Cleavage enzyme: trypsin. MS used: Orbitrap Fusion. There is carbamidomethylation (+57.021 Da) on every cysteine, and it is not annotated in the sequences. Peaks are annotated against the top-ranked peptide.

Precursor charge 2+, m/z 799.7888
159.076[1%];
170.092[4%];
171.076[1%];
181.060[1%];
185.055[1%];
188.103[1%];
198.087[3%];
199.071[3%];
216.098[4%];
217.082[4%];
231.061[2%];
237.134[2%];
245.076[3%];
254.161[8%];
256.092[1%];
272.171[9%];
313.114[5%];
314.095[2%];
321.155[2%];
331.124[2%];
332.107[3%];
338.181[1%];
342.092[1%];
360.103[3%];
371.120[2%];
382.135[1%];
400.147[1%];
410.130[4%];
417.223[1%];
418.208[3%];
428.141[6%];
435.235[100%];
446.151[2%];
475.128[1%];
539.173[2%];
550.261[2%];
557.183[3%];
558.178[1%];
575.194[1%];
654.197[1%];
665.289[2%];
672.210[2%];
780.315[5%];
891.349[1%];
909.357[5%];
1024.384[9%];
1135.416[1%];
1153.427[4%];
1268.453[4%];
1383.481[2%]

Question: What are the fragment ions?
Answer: 338.18 y2, 435.24 y3, 550.26 y4, 665.29 y5, 780.32 y6, 909.36 y7, 1024.38 y8, 1153.43 y9, 1268.45 y10, 1383.48 y11, 216.10 b3, 331.12 b4, 446.15 b5, 575.19 b6, 321.16 y2-NH3, 417.22 y3-H2O, 418.21 y3-NH3, 891.35 y7-H2O, 1135.42 y9-H2O, 198.09 b3-H2O, 313.11 b4-H2O, 428.14 b5-H2O, 557.18 b6-H2O, 672.21 b7-H2O, 188.10 a3, 159.08 GT internal, 199.07 TD-H2O internal, 217.08 TD internal, 231.06 DD internal, 245.08 DE internal, 254.16 PR internal, 332.11 TDD internal, 342.09 DDE-H2O internal, 360.10 DDE internal, 475.13 DDED internal

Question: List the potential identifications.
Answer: GGTDDEDEDDDPRY [secure]

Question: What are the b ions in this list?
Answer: b3, b4, b5 and b6.